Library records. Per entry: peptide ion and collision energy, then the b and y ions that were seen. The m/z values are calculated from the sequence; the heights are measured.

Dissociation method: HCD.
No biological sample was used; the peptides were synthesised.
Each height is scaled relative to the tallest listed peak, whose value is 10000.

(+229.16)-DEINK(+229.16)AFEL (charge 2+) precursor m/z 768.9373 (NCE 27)
345.20,2200 b1
474.24,1300 b2
529.82,1700 b5++
565.33,3201 b6++
587.32,1000 b3
638.87,5000 b7++
701.37,500 b4
703.39,10000 b8++
836.51,400 y5
950.55,800 y6
1063.63,800 y7
1192.68,800 y8

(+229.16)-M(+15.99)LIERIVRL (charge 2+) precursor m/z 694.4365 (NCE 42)
132.10,1111 y1
288.20,4443 y2
328.73,2222 y5++
377.21,3333 b1
387.27,7778 y3
449.80,5557 y7++
490.29,2222 b2
500.36,6665 y4
506.34,4443 y8++
550.84,2222 b7++
628.89,2222 b8++
656.46,10000 y5
785.50,3333 y6
898.58,4443 y7
1011.67,6665 y8

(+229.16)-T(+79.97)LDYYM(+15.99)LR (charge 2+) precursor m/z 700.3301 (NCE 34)
175.12,10000 y1
288.20,2700 y2
411.18,5801 b1
435.24,800 y3
524.27,700 b2
639.30,7500 b3
761.37,5400 y5
802.36,2800 b4
876.39,2100 y6
965.42,2400 b5
989.48,2300 y7
1112.46,900 b6

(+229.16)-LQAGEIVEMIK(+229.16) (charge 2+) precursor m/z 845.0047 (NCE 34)
343.25,10000 b1
376.28,8101 y1
471.31,5498 b2
489.36,2800 y2
542.35,3101 b3
599.37,1100 b4
620.40,3701 y3
728.41,5000 b5
749.44,3401 y4
841.50,3999 b6
848.51,3401 y5
940.57,2500 b7
961.60,1801 y6
1069.61,2900 b8
1090.64,400 y7
1147.66,2100 y8
1200.65,2000 b9
1218.70,1600 y9
1313.73,1200 b10
1346.76,1500 y10

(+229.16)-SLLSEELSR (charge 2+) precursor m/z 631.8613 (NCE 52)
175.12,10000 y1
262.15,1801 y2
317.20,9702 b1
375.24,2300 y3
430.29,8701 b2
504.28,1300 y4
543.37,4600 b3
630.40,3501 b4
633.32,300 y5
720.35,500 y6
759.45,2300 b5
833.44,400 y7
888.49,600 b6
946.52,200 y8

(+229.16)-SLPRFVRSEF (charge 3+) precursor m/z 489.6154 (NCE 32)
166.09,4595 y1
317.20,2433 b1
342.22,3784 b4++
392.70,270 y6++
415.76,676 b5++
430.29,10000 b2
465.29,2433 b6++
519.28,1081 y8++
538.26,1757 y4
543.34,405 b7++
575.82,676 y9++
586.86,540 b8++
637.33,4460 y5
651.38,270 b9++
784.40,6353 y6

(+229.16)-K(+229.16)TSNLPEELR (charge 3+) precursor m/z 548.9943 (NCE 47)
175.12,10000 y1
288.20,8701 y2
294.22,1000 b1++
322.17,200 y5++
344.74,900 b2++
388.26,2800 b3++
417.25,1700 y3
445.28,9502 b4++
501.82,2800 b5++
546.29,600 y4
550.35,300 b6++
587.43,700 b1
614.87,500 b7++
643.34,2600 y5
756.43,500 y6
775.51,200 b3
870.47,200 y7
889.55,1500 b4
957.50,300 y8
1002.63,300 b5
1058.55,400 y9

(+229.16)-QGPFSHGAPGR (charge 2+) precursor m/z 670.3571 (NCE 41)
175.12,5298 y1
329.19,3701 y3
358.23,4900 b1
415.25,2800 b2
442.23,1600 b6++
457.25,3999 y5
470.75,3601 b7++
506.26,1400 b8++
594.31,1801 y6
659.37,2700 b4
681.34,1801 y7
746.40,7998 b5
828.41,1700 y8
883.46,3101 b6
925.46,3701 y9
940.48,4700 b7
982.49,10000 y10
1011.52,2900 b8

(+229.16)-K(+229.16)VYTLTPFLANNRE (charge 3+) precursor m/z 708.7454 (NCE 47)
148.06,400 y1
294.22,7500 b1++
302.15,400 y5++
304.16,1000 y2
343.75,6602 b2++
418.20,900 y3
425.28,10000 b3++
475.81,8101 b4++
532.25,900 y4
532.35,3201 b5++
582.87,2300 b6++
587.43,4600 b1
603.28,2500 y5
686.50,1300 b2
716.37,2500 y6
849.56,1300 b3
863.44,1500 y7
950.61,900 b4
960.49,2600 y8
1061.54,400 y9
1063.69,400 b5
1164.74,300 b6
1174.62,200 y10
1275.67,200 y11

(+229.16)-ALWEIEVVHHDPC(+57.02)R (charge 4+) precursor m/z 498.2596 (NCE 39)
175.12,1100 y1
301.21,3601 b1
335.15,100 y2
342.65,1200 y5++
411.18,2900 y6++
414.29,7002 b2
432.20,10000 y3
460.71,800 y7++
510.25,700 y8++
547.23,1100 y4
574.77,1200 y9++
600.37,3501 b3
631.31,600 y10++
684.29,2400 y5
695.83,100 y11++
729.41,3101 b4
821.35,1100 y6
842.50,100 b5
920.42,400 y7
1019.48,100 y8

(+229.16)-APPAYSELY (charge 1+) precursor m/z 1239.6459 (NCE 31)
301.21,2100 b1
398.26,700 b2
566.35,900 b4
729.41,1000 b5
816.45,600 b6
842.39,600 y7
939.45,10000 y8
945.49,1500 b7
1058.57,1000 b8

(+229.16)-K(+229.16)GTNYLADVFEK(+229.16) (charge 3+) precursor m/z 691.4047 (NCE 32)
294.22,130 b1++
326.70,260 y3++
373.25,390 b3++
376.28,1688 y1
430.27,1169 b4++
505.32,1818 y2
511.81,3896 b5++
568.35,4546 b6++
603.87,2856 b7++
652.39,3896 y3
661.38,10000 b8++
710.91,3247 b9++
751.46,2208 y4
784.45,909 b10++
848.97,649 b11++
859.54,260 b4
866.48,2078 y5
937.52,2598 y6
1022.60,130 b5
1050.60,649 y7
1135.69,260 b6
1206.72,130 b7
1213.67,130 y8
1321.75,390 b8

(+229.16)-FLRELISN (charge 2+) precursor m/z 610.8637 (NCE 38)
133.06,6089 y1
220.09,10000 y2
377.24,4131 b1
388.24,9346 b4++
444.78,10000 b5++
490.32,3262 b2
501.32,8696 b6++
544.84,10000 b7++
775.47,870 b4
844.49,3262 y7
888.55,3696 b5
1001.63,1305 b6

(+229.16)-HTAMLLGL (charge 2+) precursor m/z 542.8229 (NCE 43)
132.10,1600 y1
189.12,1700 y2
335.68,700 b4++
367.23,2100 b1
468.28,2300 b2
539.31,10000 b3
670.35,9702 b4
783.44,1700 b5